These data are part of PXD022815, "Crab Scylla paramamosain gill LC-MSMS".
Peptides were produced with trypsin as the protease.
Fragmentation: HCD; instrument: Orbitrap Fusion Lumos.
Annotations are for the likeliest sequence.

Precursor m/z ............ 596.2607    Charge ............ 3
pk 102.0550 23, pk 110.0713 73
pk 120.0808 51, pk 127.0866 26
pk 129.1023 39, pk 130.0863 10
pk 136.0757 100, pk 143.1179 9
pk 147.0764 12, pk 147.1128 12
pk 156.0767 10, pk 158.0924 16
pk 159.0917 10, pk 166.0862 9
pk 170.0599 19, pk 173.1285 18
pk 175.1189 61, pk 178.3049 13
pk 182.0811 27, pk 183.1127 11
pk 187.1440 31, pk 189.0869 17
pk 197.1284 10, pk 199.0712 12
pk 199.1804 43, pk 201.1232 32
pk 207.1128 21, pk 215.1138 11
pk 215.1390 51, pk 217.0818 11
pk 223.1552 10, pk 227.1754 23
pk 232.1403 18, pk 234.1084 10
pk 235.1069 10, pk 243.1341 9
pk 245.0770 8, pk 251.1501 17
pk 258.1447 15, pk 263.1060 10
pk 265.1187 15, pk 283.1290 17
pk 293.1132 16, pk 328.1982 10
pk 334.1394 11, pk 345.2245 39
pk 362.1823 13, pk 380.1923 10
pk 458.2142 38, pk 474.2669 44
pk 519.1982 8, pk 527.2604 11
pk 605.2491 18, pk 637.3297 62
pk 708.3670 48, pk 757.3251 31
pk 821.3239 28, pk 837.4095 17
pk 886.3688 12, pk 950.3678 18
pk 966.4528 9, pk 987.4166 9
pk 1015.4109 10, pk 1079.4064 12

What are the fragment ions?
102.06 → immonium E
136.08 → immonium Y
158.09 → y1-NH3+
159.09 → immonium W
175.12 → y1+
215.11 → y2-NH3+
232.14 → y2+
328.20 → y3-NH3+
345.22 → y3+
458.21 → b3+
474.27 → y4+
605.25 → b4+
637.33 → y5+
708.37 → y6+
757.33 → b6-CH4SO+
821.32 → b6+
837.41 → y7+
886.37 → b7-CH4SO+
950.37 → b7+
966.45 → y8+
1015.41 → b8-CH4SO+
1079.41 → b8+

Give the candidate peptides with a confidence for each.
RWDM(ox)TDEEAYELGR
Conf.: 0.99
Next best: -

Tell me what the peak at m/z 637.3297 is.
The annotation at m/z 637.3297 is y5+, which stands for the last 5 residues (YELGR), charge 1+.

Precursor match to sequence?
The error is -1.4 ppm, given a calculated m/z of 596.2615.

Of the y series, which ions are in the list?
y1, y2, y3, y4, y5, y6, y7 and y8.